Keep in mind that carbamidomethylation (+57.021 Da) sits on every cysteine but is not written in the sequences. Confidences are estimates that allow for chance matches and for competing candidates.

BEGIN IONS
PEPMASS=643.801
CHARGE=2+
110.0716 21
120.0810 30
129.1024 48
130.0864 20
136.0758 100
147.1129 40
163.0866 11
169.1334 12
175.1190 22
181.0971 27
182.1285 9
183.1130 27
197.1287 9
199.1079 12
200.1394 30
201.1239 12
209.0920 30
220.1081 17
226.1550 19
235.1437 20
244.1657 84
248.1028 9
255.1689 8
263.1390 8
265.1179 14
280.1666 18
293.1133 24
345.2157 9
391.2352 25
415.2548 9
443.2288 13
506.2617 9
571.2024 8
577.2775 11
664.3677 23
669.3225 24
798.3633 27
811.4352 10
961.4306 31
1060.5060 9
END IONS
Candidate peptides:
#1 EPVYEYDFPK (99%)
Modifications: none | Chemical formula: C62H83N11O19 | Theoretical neutral mass: 1285.5867 Da | Intensity explained: 68% | Cleavages seen: 8 of 9 | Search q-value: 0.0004 | Stretches of unproven order: E1-P2
Matched peaks:
147.1129,y(1)
244.1657,y(2)
391.2352,y(3)
506.2617,y(4)
669.3225,y(5)
798.3633,y(6)
961.4306,y(7)
1060.5060,y(8)
129.1024,y(1)-H2O
130.0864,y(1)-NH3
226.1550,y(2)-H2O
209.0920,b(2)-H2O
199.1079,a(2)
169.1334,PV-CO internal
197.1287,PV internal
235.1437,VY-CO internal
263.1390,VY internal
265.1179,YE-CO internal
293.1133,YE internal
571.2024,YEYD internal
120.0810,F immonium
136.0758,Y immonium

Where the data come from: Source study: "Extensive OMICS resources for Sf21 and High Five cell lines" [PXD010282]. Species listed for the study: Spodoptera frugiperda and Trichoplusia ni. The sample: strain: Sf21; material: cells; extract: tryptic peptides, high pH reversed-phase prefractionated; method: MaxQuant Andromeda peak list, HCD FTMS. Proteins were digested with trypsin. Multiply charged fragments may be listed at their singly charged m/z, since the data were charge-deconvoluted.